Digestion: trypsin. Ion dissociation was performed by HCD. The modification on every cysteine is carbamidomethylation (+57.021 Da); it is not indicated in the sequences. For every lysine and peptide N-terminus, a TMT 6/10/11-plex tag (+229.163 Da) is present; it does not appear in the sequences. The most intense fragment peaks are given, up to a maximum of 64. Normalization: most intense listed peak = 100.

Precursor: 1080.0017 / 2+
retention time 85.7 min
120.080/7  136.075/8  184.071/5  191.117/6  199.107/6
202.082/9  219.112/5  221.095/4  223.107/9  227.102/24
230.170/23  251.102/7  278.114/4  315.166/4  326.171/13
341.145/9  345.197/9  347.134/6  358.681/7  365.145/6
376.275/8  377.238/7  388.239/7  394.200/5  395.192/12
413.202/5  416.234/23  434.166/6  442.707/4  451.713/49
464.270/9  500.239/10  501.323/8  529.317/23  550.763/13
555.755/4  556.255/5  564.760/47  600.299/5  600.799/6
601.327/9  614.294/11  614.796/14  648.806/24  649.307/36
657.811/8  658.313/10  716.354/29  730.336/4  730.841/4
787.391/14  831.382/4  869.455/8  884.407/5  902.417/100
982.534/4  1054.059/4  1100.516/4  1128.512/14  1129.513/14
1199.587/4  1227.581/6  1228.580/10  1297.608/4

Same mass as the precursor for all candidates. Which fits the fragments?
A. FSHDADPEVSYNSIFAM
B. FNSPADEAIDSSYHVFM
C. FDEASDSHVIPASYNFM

Answer: A (FSHDADPEVSYNSIFAM). The counts of b and y ions that match are 12 for A, 1 for B and 1 for C.

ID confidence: 0.99
Peaks accounted for: 221.095 (y2) | 377.238 (b1) | 464.270 (b2) | 601.327 (b3) | 716.354 (b4) | 787.391 (b5) | 902.417 (b6) | 1128.512 (b8) | 564.760 (b8++) | 1227.581 (b9) | 614.294 (b9++) | 657.811 (b10++) | 884.407 (b6-H2O) | 555.755 (b8-H2O++) | 648.806 (b10-H2O++) | 730.336 (b11-H2O++) | 1100.516 (a8) | 1199.587 (a9) | 184.071 (int NS-H2O) | 191.117 (int FA-CO) | 199.107 (int PE-CO) | 202.082 (int NS) | 219.112 (int FA) | 223.107 (int SY-CO) | 227.102 (int PE) | 251.102 (int SY) | 278.114 (int YN) | 315.166 (int NSI) | 326.171 (int PEV) | 347.134 (int SYN-H2O) | 365.145 (int SYN) | 413.202 (int PEVS) | 120.080 (immonium F) | 136.075 (immonium Y) | 230.170 (cleaved tag) | 556.255 (b8-H2O++ isotope) | 614.796 (b9++ isotope) | 649.307 (b10-H2O++ isotope) | 658.313 (b10++ isotope) | 730.841 (b11-H2O++ isotope) | 1129.513 (b8 isotope) | 1228.580 (b9 isotope)